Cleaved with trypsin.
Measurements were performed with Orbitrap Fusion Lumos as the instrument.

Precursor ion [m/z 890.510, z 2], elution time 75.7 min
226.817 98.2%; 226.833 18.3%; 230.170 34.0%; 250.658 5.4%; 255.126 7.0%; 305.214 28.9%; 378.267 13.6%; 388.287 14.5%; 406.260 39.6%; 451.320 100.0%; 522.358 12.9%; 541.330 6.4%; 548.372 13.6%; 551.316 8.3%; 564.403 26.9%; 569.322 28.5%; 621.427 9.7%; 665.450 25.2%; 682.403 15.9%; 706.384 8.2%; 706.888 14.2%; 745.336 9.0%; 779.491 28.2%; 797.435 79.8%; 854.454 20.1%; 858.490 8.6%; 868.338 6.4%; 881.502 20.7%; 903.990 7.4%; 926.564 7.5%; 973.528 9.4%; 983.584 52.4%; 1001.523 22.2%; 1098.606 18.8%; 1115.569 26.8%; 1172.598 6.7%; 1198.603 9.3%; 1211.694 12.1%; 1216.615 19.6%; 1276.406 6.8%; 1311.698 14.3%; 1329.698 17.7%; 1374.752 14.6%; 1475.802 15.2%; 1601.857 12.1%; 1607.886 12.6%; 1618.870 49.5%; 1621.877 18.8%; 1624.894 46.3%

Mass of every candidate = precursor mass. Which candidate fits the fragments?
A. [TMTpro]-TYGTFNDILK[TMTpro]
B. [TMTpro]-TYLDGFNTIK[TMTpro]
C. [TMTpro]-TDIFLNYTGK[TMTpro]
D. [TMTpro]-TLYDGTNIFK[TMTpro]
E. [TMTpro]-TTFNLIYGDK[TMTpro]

(B)
Matched b and y ions stand at 8 for A, 18 for B, 4 for C, 10 for D and 5 for E.

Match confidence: 0.99
Fragment matches: {"y1": 451.320, "y2": 564.403, "y3": 665.450, "y4": 779.491, "y5": 926.564, "y6": 983.584, "y7": 1098.606, "y8": 1211.694, "y9": 1374.752, "b1": 406.260, "b2": 569.322, "b3": 682.403, "b4": 797.435, "b5": 854.454, "b6": 1001.523, "b7": 1115.569, "b8": 1216.615, "b9": 1329.698, "b2-H2O": 551.316, "b8-H2O": 1198.603, "b9-H2O": 1311.698, "a1": 378.267, "a2": 541.330, "a6": 973.528, "prec-H2O²⁺": 881.502, "cleaved tag": 305.214}